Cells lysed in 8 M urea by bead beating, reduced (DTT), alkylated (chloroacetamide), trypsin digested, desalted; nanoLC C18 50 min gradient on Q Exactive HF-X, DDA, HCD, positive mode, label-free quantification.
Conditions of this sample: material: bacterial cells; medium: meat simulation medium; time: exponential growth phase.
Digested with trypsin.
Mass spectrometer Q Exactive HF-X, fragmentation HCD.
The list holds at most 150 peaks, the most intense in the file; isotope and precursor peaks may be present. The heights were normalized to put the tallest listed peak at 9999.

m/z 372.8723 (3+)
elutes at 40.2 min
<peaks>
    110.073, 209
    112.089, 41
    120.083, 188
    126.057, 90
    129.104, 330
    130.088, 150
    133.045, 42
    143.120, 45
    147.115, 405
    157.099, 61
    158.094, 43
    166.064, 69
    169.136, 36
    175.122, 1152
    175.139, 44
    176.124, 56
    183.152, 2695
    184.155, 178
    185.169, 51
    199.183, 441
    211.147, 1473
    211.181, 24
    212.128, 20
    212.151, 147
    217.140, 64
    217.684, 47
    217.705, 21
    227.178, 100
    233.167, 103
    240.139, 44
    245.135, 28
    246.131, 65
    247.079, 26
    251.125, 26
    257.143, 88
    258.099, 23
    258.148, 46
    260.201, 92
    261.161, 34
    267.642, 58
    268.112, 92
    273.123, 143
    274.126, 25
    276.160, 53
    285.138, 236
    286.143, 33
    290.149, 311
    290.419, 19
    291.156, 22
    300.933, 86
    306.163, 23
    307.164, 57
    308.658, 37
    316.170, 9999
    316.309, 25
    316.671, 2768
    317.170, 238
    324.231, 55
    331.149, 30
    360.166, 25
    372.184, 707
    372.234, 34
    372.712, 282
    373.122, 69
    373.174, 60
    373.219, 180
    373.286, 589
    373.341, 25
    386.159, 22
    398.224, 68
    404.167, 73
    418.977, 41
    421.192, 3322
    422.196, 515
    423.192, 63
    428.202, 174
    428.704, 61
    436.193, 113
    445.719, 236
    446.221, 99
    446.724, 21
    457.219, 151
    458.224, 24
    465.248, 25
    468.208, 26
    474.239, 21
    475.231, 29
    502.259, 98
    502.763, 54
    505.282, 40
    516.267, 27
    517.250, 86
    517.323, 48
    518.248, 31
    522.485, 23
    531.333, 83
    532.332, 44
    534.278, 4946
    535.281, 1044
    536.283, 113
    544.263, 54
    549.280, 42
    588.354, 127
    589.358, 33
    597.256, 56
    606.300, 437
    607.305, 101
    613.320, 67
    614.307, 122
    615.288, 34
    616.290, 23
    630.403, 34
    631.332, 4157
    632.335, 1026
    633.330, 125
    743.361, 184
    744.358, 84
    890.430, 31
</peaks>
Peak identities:
110.07,immonium H
120.08,immonium F
129.10,y1-H2O
130.09,y1-NH3
133.05,immonium C(cam)
147.12,y1
199.18,a2
227.18,b2
258.15,y2-H2O
276.16,y2
436.19,y3
445.72,y7²⁺
446.22,y7²⁺ 13C
446.72,y7²⁺ 13C2
502.26,y8²⁺
502.76,y8²⁺ 13C
549.28,y4
606.30,y5
607.31,y5 13C
743.36,y6
744.36,y6 13C
890.43,y7
First choice: LIFHGIC[+57.0215]EK, probability 90%
PTMs: carbamidomethylation on C7
Mass error: +13.7 ppm
Bond coverage: 8 of 8